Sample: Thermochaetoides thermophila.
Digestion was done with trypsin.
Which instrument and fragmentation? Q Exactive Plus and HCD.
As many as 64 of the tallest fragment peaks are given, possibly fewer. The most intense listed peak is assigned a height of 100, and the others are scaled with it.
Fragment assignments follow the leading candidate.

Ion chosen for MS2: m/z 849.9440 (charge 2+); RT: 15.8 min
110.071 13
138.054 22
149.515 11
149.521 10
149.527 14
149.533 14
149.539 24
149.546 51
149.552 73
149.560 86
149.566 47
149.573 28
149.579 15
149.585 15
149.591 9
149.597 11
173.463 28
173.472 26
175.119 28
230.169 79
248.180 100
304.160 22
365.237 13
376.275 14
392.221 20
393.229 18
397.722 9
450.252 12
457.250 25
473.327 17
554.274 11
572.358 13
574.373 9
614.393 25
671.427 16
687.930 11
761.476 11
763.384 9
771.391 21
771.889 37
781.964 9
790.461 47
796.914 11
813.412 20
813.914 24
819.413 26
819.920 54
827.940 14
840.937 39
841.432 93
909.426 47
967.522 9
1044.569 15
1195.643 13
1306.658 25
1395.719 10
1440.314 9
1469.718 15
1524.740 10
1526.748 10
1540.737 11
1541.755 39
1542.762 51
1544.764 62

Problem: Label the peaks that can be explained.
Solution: 175.119 y1 +R; 304.160 y2 +E; 790.461 y4 +K[TMT6plex]E; 1306.658 y9; 393.229 b1 +[TMT6plex]-Y; 450.252 b2 +G; 909.426 b6; 1395.719 b8 +K[TMT6plex]E; 1524.740 b9 +E; 365.237 a1; 840.937 prec-H2O²⁺; 841.432 prec-NH3²⁺; 230.169 tag ion

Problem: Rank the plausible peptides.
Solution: [TMT6plex]-YGGWTDK[TMT6plex]EER [0.95]

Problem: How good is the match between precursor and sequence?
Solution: Compared with the calculated m/z (849.9462), the error amounts to -2.6 ppm.

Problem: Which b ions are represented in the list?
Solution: b1, b2, b6, b8 and b9.

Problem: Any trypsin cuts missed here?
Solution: The number of missed sites is 1: after K7.

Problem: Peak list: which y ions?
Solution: y1, y2, y4 and y9.